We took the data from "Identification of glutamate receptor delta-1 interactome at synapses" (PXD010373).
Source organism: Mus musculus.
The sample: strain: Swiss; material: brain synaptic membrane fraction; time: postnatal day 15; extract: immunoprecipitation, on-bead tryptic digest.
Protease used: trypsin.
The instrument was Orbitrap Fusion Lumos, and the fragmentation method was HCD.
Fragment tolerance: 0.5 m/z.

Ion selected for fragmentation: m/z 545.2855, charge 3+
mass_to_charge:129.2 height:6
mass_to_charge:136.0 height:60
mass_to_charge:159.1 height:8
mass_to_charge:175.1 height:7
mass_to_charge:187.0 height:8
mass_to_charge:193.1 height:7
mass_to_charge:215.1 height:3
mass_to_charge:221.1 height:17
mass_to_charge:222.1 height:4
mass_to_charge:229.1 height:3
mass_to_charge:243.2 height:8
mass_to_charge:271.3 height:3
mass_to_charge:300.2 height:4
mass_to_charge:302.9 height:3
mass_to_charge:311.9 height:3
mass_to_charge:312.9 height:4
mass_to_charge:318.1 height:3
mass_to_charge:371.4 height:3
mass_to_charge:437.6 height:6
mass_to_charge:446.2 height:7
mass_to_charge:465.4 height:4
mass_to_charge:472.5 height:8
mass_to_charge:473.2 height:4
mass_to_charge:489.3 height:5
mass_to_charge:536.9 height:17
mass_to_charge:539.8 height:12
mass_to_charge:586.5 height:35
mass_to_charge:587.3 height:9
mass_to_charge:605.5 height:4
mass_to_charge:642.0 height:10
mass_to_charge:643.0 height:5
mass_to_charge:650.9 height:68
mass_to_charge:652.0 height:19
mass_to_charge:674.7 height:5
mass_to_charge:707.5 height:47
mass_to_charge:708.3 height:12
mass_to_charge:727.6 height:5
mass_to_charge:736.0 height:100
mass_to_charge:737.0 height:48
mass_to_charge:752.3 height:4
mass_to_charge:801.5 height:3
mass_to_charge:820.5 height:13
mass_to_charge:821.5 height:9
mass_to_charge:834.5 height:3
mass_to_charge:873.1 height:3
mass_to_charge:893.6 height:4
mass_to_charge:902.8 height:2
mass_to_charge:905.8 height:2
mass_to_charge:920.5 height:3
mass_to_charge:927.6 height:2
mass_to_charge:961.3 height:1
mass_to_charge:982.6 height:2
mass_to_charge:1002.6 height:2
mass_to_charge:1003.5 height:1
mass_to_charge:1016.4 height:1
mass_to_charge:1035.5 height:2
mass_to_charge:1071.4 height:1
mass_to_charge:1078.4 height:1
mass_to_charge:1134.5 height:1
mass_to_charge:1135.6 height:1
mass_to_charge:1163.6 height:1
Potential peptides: {"YGLEVQALRDQWR": 0.99}
Modifications: none | Intensity explained: 59% | Protein match: Sesquipedalian-1 (Pheta1, Q8BH49) | Residues: 199-211 | Protein's organism: Mus musculus | Observed mass: 1632.835 Da | Stretches of unproven order: Q6-D10, Q11-W12
Peak annotations: {"y1": 175.1, "y3": 489.3, "y8++": 536.9, "y9++": 586.5, "y10++": 650.9, "y11++": 707.5, "y12++": 736.0, "b2": 221.1, "y10-H2O++": 642.0, "a2": 193.1, "Y immonium": 136.0, "W immonium": 159.1}